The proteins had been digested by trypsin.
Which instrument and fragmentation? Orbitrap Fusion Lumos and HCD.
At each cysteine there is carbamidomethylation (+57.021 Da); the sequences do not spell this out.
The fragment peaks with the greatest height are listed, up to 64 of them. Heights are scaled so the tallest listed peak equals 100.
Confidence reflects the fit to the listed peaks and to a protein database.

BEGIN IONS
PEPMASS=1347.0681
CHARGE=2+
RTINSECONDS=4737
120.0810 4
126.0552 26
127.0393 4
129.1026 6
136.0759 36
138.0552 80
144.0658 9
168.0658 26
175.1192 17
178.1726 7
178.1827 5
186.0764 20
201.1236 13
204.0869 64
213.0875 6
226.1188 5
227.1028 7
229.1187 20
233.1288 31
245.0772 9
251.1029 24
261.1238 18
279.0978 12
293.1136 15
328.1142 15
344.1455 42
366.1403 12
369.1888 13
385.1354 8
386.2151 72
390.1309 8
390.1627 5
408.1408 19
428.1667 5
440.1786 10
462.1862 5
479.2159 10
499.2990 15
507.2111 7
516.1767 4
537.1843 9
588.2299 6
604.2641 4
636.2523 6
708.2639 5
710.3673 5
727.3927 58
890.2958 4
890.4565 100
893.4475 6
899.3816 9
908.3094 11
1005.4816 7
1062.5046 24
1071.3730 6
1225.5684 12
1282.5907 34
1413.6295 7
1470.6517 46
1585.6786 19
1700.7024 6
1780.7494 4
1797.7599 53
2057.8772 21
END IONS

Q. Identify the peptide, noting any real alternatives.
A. VEDYEPYPDDGMGYGDYPMLPNR
ID confidence: 0.99

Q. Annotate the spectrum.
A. 136.0759: Imm-Y, 175.1192: y(1), 201.1236: a(2), 213.0875: internal-PD, 227.1028: internal-EP, 229.1187: b(2), 233.1288: internal-PY-CO, 245.0772: internal-ED, 251.1029: internal-DY-CO, 261.1238: internal-PY, 279.0978: internal-DY, 293.1136: internal-YE, 328.1142: internal-PDD, 344.1455: b(3), 369.1888: y(3)-NH3, 385.1354: internal-PDDG, 386.2151: y(3), 390.1309: internal-EDY-H2O, 408.1408: internal-EDY, 479.2159: a(4), 499.2990: y(4), 507.2111: b(4), 516.1767: internal-PDDGM, 537.1843: internal-EDYE, 588.2299: internal-PYPDD, 636.2523: b(5), 710.3673: y(6)-NH3, 727.3927: y(6), 890.4565: y(7), 899.3816: y(16)^2, 1005.4816: y(8), 1062.5046: y(9), 1225.5684: y(10), 1282.5907: y(11), 1413.6295: y(12), 1470.6517: y(13), 1585.6786: y(14), 1700.7024: y(15), 1797.7599: y(16), 2057.8772: y(18)

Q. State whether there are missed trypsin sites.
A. Missed cleavages: none.

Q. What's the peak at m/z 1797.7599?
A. The ion y(16) gives the peak at m/z 1797.7599; it corresponds to the last 16 residues (PDDGMGYGDYPMLPNR), charge 1+.

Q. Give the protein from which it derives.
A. NADH dehydrogenase [ubiquinone] 1 beta subcomplex subunit 8, mitochondrial (Ndufb8, Q9D6J5, Mus musculus), residues 59 to 81; number of other genes with the same peptide: 1.

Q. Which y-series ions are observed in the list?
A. y1, y3, y4, y6, y7, y8, y9, y10, y11, y12, y13, y14, y15, y16 and y18.